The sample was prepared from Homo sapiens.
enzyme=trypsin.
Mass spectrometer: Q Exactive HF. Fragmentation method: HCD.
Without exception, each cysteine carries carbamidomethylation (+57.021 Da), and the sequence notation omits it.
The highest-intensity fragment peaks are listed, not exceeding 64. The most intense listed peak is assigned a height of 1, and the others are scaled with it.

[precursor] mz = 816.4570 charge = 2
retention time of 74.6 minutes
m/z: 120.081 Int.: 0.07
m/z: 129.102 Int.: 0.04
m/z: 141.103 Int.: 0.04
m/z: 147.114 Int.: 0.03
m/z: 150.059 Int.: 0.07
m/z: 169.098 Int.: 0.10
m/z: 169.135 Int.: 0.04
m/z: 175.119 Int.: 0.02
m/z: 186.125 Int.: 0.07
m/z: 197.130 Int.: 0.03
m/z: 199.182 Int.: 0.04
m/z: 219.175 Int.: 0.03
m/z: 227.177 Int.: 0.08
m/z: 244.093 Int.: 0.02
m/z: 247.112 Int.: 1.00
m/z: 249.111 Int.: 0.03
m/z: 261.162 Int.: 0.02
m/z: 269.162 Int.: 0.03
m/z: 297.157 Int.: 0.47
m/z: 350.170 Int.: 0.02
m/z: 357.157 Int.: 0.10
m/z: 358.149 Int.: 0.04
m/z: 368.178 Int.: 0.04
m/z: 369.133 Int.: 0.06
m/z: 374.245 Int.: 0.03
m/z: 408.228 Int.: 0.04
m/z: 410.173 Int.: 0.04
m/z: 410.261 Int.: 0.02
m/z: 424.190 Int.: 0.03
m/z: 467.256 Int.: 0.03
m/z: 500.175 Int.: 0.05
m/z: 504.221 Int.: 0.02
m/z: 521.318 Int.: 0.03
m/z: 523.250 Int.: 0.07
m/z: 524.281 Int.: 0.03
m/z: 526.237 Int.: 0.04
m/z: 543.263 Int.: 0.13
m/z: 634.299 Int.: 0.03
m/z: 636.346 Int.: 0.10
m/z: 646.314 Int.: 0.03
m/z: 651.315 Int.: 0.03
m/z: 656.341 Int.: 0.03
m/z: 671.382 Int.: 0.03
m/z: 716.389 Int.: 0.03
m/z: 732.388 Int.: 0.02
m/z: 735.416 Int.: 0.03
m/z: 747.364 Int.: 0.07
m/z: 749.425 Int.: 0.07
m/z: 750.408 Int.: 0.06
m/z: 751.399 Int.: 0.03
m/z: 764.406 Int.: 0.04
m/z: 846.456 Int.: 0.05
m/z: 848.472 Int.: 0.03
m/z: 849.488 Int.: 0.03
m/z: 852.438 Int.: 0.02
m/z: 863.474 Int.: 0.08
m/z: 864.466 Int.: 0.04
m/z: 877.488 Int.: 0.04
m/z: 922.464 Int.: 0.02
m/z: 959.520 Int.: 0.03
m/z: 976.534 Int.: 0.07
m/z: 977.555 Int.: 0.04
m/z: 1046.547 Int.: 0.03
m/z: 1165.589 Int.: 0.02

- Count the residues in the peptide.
  14 residues in total.

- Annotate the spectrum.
  150.06 [y1], 247.11 [y2], 543.26 [y5], 656.34 [y6], 227.18 [b2], 863.47 [b7], 358.15 [y3-NH3], 526.24 [y5-NH3], 1046.55 [y9-NH3], 846.46 [b7-NH3], 959.52 [b8-NH3], 199.18 [a2], 141.10 [internal PA-CO], 169.10 [internal PA], 244.09 [internal QD], 261.16 [internal FL], 297.16 [internal PAQ], 374.25 [internal FLL], 408.23 [internal FFL], 410.17 [internal DFF], 521.32 [internal FFLL], 120.08 [imm F]

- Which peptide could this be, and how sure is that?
  LLVQDFFLLPAQPM (prob. 0.99)